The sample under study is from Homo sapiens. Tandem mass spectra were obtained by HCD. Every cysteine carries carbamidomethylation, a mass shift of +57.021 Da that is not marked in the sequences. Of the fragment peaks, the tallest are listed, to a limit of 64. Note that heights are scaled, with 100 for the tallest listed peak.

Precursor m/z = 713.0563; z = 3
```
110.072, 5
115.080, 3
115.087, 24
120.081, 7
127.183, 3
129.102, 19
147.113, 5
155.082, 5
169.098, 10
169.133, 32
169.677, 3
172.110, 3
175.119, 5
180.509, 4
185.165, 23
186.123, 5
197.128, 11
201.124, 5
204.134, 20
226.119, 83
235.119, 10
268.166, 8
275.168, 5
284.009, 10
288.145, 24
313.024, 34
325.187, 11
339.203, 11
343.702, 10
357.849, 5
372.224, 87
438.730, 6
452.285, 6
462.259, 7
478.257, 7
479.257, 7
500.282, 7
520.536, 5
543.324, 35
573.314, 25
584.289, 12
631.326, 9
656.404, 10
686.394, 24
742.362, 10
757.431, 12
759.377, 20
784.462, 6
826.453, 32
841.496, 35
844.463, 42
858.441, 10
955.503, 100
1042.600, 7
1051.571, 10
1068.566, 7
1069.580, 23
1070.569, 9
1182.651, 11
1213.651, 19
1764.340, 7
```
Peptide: HPAPGLLASPQLPVQMQPAGK [near certain, 99%]
Modified residues: none; Chemical formula: C96H157N27O26S; Monoisotopic mass: 2136.1514 Da; Error: -2.0 ppm; Explained intensity: 73%; Backbone bonds with an ion: 15 of 20; Species: Homo sapiens; Order taken from the database: H1-P2, A3-L6, P10-Q11
Interpreted peaks:
```
110.072, 5 immonium H
115.080, 3 ?
115.087, 24 ?
120.081, 7 ?
127.183, 3 ?
129.102, 19 y1-H2O
147.113, 5 y1
155.082, 5 int. PG
169.098, 10 int. PA
169.133, 32 int. PV-CO
169.677, 3 ?
172.110, 3 ?
175.119, 5 ?
180.509, 4 ?
185.165, 23 ?
186.123, 5 y2-H2O
197.128, 11 int. PV
201.124, 5 ?
204.134, 20 y2
226.119, 83 int. PQ
235.119, 10 b2
268.166, 8 int. PGL
275.168, 5 y3
284.009, 10 ?
288.145, 24 b3-H2O
313.024, 34 ?
325.187, 11 int. PVQ
339.203, 11 int. PQL
343.702, 10 b7 2+
357.849, 5 ?
372.224, 87 y4
438.730, 6 ?
452.285, 6 int. PGLLA
462.259, 7 b10-H2O 2+
478.257, 7 y9 2+
479.257, 7 ?
500.282, 7 y5
520.536, 5 ?
543.324, 35 ?
573.314, 25 b6
584.289, 12 int. PVQMQ
631.326, 9 y6
656.404, 10 ?
686.394, 24 b7
742.362, 10 y7-NH3
757.431, 12 b8
759.377, 20 y7
784.462, 6 ?
826.453, 32 b9-H2O
841.496, 35 ?
844.463, 42 b9
858.441, 10 y8
955.503, 100 y9
1042.600, 7 ?
1051.571, 10 b11-H2O
1068.566, 7 y10
1069.580, 23 b11
1070.569, 9 ?
1182.651, 11 b12
1213.651, 19 ?
1764.340, 7 ?
```